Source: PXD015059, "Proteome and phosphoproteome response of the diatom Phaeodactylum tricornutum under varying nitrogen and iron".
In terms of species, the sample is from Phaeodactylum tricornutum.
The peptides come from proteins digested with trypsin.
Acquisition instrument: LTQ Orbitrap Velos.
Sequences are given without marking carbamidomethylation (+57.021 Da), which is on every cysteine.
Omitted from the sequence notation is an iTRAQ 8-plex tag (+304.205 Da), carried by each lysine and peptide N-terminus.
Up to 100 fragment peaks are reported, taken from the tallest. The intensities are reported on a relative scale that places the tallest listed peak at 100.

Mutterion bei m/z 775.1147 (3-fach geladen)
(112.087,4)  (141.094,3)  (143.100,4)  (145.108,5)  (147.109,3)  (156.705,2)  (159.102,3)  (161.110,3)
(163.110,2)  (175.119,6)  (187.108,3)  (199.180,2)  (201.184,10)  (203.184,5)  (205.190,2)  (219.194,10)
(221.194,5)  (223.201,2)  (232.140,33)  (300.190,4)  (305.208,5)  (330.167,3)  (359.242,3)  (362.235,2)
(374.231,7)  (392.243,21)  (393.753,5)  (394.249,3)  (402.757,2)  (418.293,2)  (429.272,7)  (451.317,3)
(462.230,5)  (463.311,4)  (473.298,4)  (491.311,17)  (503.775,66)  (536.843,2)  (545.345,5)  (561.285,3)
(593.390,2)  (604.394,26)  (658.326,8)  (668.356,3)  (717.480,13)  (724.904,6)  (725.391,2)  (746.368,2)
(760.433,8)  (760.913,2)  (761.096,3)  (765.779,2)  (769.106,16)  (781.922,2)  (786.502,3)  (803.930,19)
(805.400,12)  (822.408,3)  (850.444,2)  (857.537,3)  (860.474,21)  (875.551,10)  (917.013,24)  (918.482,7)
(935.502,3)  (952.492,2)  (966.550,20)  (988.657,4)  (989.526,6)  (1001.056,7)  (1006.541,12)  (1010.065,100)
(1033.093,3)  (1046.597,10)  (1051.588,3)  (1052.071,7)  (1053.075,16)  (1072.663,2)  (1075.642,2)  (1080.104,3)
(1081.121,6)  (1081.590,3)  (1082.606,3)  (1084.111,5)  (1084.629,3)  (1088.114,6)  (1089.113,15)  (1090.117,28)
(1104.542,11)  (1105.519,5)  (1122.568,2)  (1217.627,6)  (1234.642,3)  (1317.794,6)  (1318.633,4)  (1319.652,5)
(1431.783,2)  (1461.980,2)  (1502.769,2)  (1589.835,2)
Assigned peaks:
y1 +R	175.119
y2 +G	232.140
y4 +TE	462.230
y7 +FGR	822.408
y8 +L	935.502
y9 +A	1006.541
y9^2+	503.775
y10^2+ +D	561.285
y11 +L	1234.642
y12^2+ +T	668.356
y13^2+ +L	724.904
y15^2+ +SA	803.930
y16^2+ +I	860.474
y17^2+ +L	917.013
y18^2+ +V	966.550
b1 +S	392.243
b2 +V	491.311
b3 +L	604.394
b4 +I	717.480
b6 +SA	875.551
b10	1317.794
b17^2+	1046.597
y6-NH3	658.326
y7-NH3	805.400
y8-NH3	918.482
y9-NH3	989.526
y10-NH3	1104.542
y11-NH3	1217.627
y15-NH3	1589.835
b2-H2O	473.298
b5-H2O	786.502
b6-H2O	857.537
a2	463.311
prec-H2O^3+	769.106
TLD internal	330.167
Imm-R-NH3	112.087
Leading candidate: SVLISALTLDALFGRTEGR
Conf.: high
Modified residues: only the fixed ones
Theoretical neutral mass: 2322.3214 Da
Intensity explained: 52%
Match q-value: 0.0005
Source protein: ABC transporter domain-containing protein (PHATRDRAFT_44756, B7FVI8)
Residues: 89-107
Organism: Phaeodactylum tricornutum
Neutral mass: 2322.322 Da